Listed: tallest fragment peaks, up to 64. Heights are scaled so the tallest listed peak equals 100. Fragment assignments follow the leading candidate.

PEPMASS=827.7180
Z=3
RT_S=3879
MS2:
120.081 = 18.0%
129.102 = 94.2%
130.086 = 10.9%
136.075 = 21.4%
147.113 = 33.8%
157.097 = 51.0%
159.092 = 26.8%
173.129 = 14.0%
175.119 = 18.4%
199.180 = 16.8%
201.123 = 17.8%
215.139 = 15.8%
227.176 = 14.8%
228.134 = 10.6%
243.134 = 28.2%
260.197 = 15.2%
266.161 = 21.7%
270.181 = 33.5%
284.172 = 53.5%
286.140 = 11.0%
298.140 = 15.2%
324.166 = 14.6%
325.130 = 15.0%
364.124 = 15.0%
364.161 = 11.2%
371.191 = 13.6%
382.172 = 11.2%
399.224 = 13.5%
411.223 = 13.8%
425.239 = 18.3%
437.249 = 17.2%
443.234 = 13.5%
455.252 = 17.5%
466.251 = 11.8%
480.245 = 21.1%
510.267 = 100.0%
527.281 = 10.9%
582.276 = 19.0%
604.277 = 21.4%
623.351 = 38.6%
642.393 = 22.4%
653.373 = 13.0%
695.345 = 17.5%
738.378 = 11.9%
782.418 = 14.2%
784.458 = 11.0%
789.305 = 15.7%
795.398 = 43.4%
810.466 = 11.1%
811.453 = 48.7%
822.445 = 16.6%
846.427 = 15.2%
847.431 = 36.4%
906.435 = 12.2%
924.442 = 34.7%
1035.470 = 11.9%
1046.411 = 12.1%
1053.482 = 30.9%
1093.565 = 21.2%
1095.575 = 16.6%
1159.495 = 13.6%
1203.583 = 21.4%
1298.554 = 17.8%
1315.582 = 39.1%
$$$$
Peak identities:
  147.113 y1 +K
  284.172 y2 +H
  510.267 y4 +PE
  623.351 y5 +L
  738.378 y6 +D
  795.398 y7 +G
  924.442 y8 +E
  1053.482 y9 +E
  157.097 b1 +(carb)-L
  270.181 b2 +L
  399.224 b3 +E
  527.281 b4 +Q
  1315.582 b10
  130.086 y1-NH3
  266.161 y2-H2O
  906.435 y8-H2O
  1035.470 y9-H2O
  695.345 b5-H2O
  1298.554 b10-NH3
  129.102 a1
  215.139 int(LE-CO)
  243.134 int(LE)
  286.140 int(GDL)
  364.161 int(PEH)
  371.191 int(LEQ)
  159.092 imm W
Possible identities:
1) (carb)-LLEQWEKDDDIEEGDLPEHK: 0.99
Mods: carbamylation on the N-terminus | Molecular formula: C107H161N27O41 | Explained intensity: 54% | Bond coverage: 13 of 19 | Observed mass: 2480.132 Da | Order taken from the database: W5-D10, P17-E18

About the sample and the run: The biological material was derived from Homo sapiens. Experimental condition: clinical group: histologically normal; time: adult; material: CD4+ T cells; extract: basic reversed-phase peptide fractionation; method: basic reversed-phase fractionation, LTQ Orbitrap Elite; fraction: 19. Cleavage enzyme: trypsin. Fragmentation: HCD.